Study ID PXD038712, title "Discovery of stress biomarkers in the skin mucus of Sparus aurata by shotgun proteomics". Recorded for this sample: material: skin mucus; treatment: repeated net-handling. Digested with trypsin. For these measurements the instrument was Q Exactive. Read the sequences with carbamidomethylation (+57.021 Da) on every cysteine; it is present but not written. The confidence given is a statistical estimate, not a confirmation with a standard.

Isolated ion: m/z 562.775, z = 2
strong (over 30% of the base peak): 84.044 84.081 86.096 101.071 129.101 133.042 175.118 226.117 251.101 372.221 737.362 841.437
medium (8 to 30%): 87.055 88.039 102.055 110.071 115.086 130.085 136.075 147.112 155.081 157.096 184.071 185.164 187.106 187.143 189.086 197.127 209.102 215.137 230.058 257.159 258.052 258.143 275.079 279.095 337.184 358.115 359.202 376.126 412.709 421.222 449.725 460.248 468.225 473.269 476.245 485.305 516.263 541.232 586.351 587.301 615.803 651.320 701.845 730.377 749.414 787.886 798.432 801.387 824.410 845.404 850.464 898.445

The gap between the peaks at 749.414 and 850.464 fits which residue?
Gap 101.050: threonine (T), residue mass 101.048.

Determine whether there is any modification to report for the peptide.
No.

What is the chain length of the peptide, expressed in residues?
Its length is 9 residues.

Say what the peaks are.
y1 +K	147.11
y3 +PQ	372.22
y4 +T	473.27
y5 +I	586.35
y6 +Y	749.41
y7 +T	850.46
b2 +CN	275.08
b3 +T	376.13
y1-H2O	129.10
y1-NH3	130.09
y2-H2O	257.16
y2-NH3	258.14
b2-NH3	258.05
b3-H2O	358.12
a1	133.04
imm Q-NH3	84.04
imm K-NH3	84.08
imm L/I	86.10
imm N	87.06
imm Q	101.07
imm Y	136.08

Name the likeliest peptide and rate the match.
CNTYITPQK (very high, 99%)

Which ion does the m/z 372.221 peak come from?
The identity of the m/z 372.221 peak is y3: the last 3 residues (PQK), charge 1+.